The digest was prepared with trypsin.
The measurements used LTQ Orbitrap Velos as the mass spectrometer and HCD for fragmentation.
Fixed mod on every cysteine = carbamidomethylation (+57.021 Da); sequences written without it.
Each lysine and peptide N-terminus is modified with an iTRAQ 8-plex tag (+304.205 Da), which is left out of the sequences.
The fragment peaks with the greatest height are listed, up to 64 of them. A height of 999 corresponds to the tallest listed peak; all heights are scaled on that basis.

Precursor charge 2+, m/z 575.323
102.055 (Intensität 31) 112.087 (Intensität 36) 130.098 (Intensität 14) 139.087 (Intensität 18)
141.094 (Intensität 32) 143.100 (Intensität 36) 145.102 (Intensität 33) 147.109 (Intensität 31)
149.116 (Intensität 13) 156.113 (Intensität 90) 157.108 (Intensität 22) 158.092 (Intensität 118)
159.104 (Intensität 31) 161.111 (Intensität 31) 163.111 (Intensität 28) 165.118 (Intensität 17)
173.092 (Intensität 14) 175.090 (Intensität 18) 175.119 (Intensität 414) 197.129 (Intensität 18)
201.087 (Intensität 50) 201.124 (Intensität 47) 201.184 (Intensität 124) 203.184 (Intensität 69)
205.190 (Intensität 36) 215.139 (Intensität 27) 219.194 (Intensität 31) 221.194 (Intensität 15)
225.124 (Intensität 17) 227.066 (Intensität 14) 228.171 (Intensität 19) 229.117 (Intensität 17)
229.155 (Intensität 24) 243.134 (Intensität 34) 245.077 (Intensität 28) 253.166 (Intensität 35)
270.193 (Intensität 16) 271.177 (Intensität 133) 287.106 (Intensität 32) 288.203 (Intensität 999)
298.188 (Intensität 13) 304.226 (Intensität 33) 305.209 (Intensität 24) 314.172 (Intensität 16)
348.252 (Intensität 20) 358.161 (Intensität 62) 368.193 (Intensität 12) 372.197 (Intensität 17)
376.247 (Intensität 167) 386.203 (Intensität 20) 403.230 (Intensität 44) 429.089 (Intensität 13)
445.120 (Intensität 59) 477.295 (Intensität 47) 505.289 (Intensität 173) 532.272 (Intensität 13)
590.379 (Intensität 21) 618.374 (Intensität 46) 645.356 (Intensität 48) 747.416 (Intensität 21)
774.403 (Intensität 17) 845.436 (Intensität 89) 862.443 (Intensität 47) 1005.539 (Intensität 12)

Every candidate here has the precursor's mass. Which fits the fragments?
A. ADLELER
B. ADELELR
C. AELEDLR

The answer is C. b and y ions matched: 3 for A, 5 for B and 11 for C.

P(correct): 99%
Fragment ions:
- 102.055: Imm-E
- 112.087: Imm-R-NH3
- 157.108: y1-H2O
- 158.092: y1-NH3
- 175.119: y1
- 201.124: internal-DL-CO
- 215.139: internal-EL-CO
- 225.124: internal-EL-H2O
- 227.066: internal-ED-H2O
- 229.117: internal-DL
- 243.134: internal-EL
- 245.077: internal-ED
- 270.193: y2-H2O
- 271.177: y2-NH3
- 288.203: y2
- 305.209: tag ion
- 314.172: y5-H2O^2
- 348.252: a1
- 358.161: internal-LED
- 376.247: b1
- 386.203: y3-NH3
- 403.230: y3
- 477.295: a2
- 505.289: b2
- 532.272: y4
- 590.379: a3
- 618.374: b3
- 645.356: y5
- 747.416: b4
- 774.403: y6
- 862.443: b5